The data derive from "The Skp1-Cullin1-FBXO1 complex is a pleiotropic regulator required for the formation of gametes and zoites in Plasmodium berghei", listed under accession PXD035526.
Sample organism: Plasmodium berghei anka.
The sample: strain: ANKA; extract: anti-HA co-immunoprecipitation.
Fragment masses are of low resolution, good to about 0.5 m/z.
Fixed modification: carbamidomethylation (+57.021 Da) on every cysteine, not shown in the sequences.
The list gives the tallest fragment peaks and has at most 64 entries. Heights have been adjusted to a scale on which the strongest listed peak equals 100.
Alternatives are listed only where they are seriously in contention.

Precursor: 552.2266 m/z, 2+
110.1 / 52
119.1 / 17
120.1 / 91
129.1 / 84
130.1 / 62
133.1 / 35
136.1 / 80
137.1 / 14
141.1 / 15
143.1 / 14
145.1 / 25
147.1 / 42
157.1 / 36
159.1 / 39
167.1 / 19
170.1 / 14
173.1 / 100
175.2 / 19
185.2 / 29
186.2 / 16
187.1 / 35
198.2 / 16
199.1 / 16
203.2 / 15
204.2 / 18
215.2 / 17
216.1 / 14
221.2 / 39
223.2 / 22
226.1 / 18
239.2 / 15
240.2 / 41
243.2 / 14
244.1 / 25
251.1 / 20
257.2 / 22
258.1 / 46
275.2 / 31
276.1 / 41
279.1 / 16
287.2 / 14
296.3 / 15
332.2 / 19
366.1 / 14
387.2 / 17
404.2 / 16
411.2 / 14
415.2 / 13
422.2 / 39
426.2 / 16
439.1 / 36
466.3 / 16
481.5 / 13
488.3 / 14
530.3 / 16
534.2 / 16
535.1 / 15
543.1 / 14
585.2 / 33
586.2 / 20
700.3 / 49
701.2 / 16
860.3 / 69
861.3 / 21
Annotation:
m/z 147.1: y1 +K
m/z 275.2: y2 +Q
m/z 422.2: y3 +F
m/z 585.2: y4 +Y
m/z 700.3: y5 +D
m/z 860.3: y6 +C
m/z 466.3: y7^2+ +A
m/z 173.1: b2 +DG
m/z 244.1: b3 +A
m/z 257.2: y2-H2O
m/z 226.1: b3-H2O
m/z 145.1: a2
m/z 404.2: b4 or y3-H2O
m/z 543.1: precursor-H2O^2+
m/z 120.1: imm F
m/z 136.1: imm Y
m/z 701.2: y5 M+1
m/z 861.3: y6 M+1
What it could be:
#1 DGACDYFQK (confidence 99%)
PTMs: only the fixed ones
Chemical formula: C47H66N12O17S
Calculated monoisotopic mass: 1102.4390 Da
Share of listed intensity explained: 39%
Precursor neutral mass: 1102.439 Da
Residues whose order the peaks leave open: D1-G2